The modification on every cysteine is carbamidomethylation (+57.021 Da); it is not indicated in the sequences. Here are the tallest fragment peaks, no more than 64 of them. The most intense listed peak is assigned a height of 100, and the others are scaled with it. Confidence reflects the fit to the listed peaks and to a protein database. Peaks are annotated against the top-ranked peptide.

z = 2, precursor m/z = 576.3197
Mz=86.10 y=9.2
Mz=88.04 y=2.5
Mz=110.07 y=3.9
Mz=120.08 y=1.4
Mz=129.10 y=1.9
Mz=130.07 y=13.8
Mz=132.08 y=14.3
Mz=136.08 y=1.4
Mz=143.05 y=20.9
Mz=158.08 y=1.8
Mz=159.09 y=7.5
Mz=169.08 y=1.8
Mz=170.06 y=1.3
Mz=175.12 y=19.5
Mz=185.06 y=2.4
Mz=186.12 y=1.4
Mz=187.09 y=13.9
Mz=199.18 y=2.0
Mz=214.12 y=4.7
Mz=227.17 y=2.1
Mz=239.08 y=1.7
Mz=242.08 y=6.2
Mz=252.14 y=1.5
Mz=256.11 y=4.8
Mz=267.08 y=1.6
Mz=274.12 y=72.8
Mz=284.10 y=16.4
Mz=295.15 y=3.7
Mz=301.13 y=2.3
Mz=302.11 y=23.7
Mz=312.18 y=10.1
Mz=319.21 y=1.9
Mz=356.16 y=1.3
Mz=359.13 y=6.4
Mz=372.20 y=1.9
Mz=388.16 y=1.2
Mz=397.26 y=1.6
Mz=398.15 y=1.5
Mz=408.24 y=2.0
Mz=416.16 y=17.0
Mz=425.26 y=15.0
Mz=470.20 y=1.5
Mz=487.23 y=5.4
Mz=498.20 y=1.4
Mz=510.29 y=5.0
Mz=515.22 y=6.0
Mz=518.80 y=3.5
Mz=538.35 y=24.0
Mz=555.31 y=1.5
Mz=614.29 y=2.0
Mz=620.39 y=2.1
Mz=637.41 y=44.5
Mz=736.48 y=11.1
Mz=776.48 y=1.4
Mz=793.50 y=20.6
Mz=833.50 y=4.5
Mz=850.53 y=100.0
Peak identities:
86.10: imm(L/I)
88.04: a1
110.07: imm(H)
159.09: imm(W)
175.12: y1
199.18: IL-CO internal
214.12: GGV internal
227.17: IL internal
274.12: a2
284.10: b2-H2O
295.15: y2-NH3
301.13: WGG internal
302.11: b2
312.18: y2
319.21: y5++
359.13: b3
388.16: a4
397.26: y7++
398.15: b4-H2O
408.24: y3-NH3
416.16: b4
425.26: y3
487.23: a5
510.29: y9-NH3++
515.22: b5
518.80: y9++
538.35: y4
614.29: b6
620.39: y5-NH3
637.41: y5
736.48: y6
776.48: y7-NH3
793.50: y7
833.50: y8-NH3
850.53: y8
Suggested sequence: DWGGVVILHR (99%)
Calculated mass: 1150.6247 Da | Intensity explained: 82% | Cleavages seen: 9 of 9 | Organism: Homo sapiens | Neutral mass: 1150.625 Da | Order not fixed by the main ion series: none

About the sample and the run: Organism: Homo sapiens. Experimental condition: run type: fraction series; strain: Hep3B; material: cells; health: hepatocellular carcinoma; method: Q Exactive, data-dependent LC-MS/MS; fraction: fraction 11. Frag. method: HCD.